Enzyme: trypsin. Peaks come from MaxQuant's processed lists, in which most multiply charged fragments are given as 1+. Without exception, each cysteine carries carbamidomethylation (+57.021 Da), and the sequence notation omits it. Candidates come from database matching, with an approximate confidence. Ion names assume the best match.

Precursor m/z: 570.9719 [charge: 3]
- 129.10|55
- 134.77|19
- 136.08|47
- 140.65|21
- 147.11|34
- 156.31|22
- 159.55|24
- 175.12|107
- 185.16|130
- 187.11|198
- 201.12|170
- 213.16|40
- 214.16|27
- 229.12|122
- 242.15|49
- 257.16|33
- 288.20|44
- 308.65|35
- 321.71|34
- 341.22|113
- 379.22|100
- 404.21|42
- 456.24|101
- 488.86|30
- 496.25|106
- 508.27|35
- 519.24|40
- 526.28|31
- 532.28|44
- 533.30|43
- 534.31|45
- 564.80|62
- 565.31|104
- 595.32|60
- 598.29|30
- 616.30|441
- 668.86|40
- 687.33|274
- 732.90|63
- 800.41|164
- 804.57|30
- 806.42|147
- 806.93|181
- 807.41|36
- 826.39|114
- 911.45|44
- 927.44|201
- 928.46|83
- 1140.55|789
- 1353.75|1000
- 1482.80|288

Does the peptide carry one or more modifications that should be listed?
No reportable modification.

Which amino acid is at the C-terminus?
Arginine (R).

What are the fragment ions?
ion	m/z
y11	1353.75
y12	1482.80
a2	201.12
y13++	806.42
b2	229.12
y1	175.12
y6++	379.22
y12-H2O++	732.90
y9++	564.80
b7-H2O++	404.21
y11-NH3++	668.86
y8++	508.27
y5++	321.71

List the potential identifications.
VEEPKLEEDRPLTR
Match confidence: firm, 99%
Next best: nothing close

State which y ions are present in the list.
y1, y5, y6, y8, y9, y11, y12 and y13.

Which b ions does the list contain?
b2.

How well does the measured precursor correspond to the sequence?
Theoretical m/z = 570.9722, thus error = -0.6 ppm.

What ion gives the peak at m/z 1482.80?
The ion at m/z 1482.80 is y12, corresponding to the last 12 residues (EPKLEEDRPLTR), charge 1+.